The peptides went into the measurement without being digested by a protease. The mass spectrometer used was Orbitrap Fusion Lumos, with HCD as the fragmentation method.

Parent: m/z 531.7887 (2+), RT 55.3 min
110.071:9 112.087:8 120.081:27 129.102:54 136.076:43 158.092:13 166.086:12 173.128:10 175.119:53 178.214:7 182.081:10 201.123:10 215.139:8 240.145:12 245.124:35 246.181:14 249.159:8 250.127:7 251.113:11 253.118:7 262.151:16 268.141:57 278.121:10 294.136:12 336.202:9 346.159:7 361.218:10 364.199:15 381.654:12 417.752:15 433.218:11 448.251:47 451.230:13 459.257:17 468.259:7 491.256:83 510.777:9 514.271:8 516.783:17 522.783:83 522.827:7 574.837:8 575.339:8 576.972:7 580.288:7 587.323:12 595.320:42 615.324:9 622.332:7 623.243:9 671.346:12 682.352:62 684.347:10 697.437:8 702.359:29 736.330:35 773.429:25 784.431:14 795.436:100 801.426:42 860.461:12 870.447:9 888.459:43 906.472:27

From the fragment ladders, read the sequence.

The uncharged mass of the precursor at m/z 531.7887 (2+) is 1061.563 Da.

Take water plus a proton (19.018) as the start and read the y series from the C-terminus:
y1 175.119: +156.101 = R
y2 262.151: +87.032 = S
y3 361.218: +99.067 = V
y4 448.251: +87.033 = S
y5 595.320: +147.069 = F
y6 682.352: +87.032 = S
y7 795.436: +113.084 = L/I
Interval from the last y ion to the full peptide (MH+): 267.13 = a gap that this step does not resolve

b ions: N-terminus first, starting mass one proton (1.007):
b ion 268.141: +267.134 = a gap that this step does not resolve
b ion 468.259: +200.118 = a gap (could be L/I + S, or T + V, in either order)
b ion 615.324: +147.065 = F
b ion 702.359: +87.035 = S
b ion 801.426: +99.067 = V
b ion 888.459: +87.033 = S
From the last b ion to the whole peptide (MH+, less water): 156.10 = R

Result: [gap 267.134]LSFSVSR, incomplete where a mass is shown. L stands for leucine or isoleucine, which have the same mass.

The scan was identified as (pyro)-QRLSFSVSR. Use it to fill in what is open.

- (pyro)-QR: calculated 267.133, observed 267.134
Peptide mass: 1061.562 Da (calculated).

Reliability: near certain
Marked peaks: 175.119 is y1; 262.151 is y2; 361.218 is y3; 448.251 is y4; 595.320 is y5; 682.352 is y6; 795.436 is y7; 268.141 is b2; 468.259 is b4; 615.324 is b5; 702.359 is b6; 801.426 is b7; 888.459 is b8; 158.092 is y1-NH3; 245.124 is y2-NH3; 250.127 is b2-H2O; 251.113 is b2-NH3; 364.199 is b3-NH3; 451.230 is b4-NH3; 684.347 is b6-H2O; 870.447 is b8-H2O; 240.145 is a2; 773.429 is a7; 860.461 is a8; 522.783 is parent-H2O++; 173.128 is internal LS-CO; 201.123 is internal LS; 112.087 is Imm-R-NH3; 120.081 is Imm-F